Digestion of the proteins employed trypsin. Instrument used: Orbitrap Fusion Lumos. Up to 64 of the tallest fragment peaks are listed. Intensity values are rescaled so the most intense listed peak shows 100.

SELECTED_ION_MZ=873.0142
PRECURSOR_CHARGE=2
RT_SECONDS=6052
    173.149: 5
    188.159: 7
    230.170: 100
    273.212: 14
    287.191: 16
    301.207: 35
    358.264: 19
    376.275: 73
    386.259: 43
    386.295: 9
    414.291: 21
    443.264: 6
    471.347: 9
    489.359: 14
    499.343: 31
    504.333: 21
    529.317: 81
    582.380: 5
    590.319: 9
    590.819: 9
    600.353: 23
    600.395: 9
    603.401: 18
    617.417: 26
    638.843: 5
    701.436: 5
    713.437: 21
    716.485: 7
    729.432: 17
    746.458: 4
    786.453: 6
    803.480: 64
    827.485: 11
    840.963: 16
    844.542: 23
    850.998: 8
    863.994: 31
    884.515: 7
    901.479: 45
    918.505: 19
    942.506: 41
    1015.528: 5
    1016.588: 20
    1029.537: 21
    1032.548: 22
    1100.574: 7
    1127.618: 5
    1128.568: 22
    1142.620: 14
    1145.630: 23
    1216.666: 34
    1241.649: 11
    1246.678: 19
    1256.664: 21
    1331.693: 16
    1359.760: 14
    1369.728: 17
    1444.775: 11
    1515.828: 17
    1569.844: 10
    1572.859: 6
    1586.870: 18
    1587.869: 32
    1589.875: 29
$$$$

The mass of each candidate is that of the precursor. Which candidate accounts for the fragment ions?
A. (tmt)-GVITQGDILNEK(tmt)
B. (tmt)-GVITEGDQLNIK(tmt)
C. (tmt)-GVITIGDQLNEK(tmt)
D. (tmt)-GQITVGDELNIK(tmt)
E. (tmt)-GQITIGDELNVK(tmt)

B

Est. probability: 0.99
Labelled peaks: 230.170 (tag ion) | 287.191 (b1) | 358.264 (a2) | 376.275 (y1) | 386.259 (b2) | 471.347 (a3) | 489.359 (y2) | 499.343 (b3) | 582.380 (b4-H2O) | 600.395 (b4) | 603.401 (y3) | 701.436 (a5) | 716.485 (y4) | 729.432 (b5) | 786.453 (b6) | 844.542 (y5) | 901.479 (b7) | 1016.588 (y7) | 1029.537 (b8) | 1127.618 (y8-H2O) | 1142.620 (b9) | 1145.630 (y8) | 1246.678 (y9) | 1256.664 (b10) | 1359.760 (y10)